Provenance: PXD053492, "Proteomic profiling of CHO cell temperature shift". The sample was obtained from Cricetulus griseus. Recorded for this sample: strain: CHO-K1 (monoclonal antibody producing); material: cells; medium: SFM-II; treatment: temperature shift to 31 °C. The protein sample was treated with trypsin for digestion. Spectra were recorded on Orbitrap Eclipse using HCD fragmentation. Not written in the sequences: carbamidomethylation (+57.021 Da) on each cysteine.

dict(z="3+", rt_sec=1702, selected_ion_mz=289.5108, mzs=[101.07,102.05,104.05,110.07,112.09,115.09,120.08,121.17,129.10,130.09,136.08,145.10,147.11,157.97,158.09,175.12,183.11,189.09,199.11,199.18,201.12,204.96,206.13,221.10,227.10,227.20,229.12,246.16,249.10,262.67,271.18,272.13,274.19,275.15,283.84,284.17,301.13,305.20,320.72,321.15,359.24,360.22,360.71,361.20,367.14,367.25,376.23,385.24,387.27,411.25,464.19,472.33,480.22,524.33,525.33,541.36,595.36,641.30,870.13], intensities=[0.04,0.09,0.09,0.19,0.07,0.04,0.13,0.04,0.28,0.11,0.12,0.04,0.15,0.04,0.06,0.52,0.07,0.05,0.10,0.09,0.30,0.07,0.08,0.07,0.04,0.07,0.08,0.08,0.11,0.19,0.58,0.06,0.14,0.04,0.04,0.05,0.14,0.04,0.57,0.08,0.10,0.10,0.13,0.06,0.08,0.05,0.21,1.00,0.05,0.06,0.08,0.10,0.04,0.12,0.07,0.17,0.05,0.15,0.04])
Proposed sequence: PEVPLRR (0.75); TLAGLHVR (0.15)
Peak labels under the best match:
* 102.05 = Imm-E
* 112.09 = Imm-R-17
* 158.09 = y1-17
* 175.12 = y1
* 199.11 = a2
* 201.12 = int EV-28
* 227.10 = b2
* 229.12 = int EV
* 262.67 = y4-17(2+)
* 271.18 = y4(2+)
* 320.72 = y5(2+)
* 376.23 = y6-18(2+)
* 385.24 = y6(2+)
* 524.33 = y4-17
* 541.36 = y4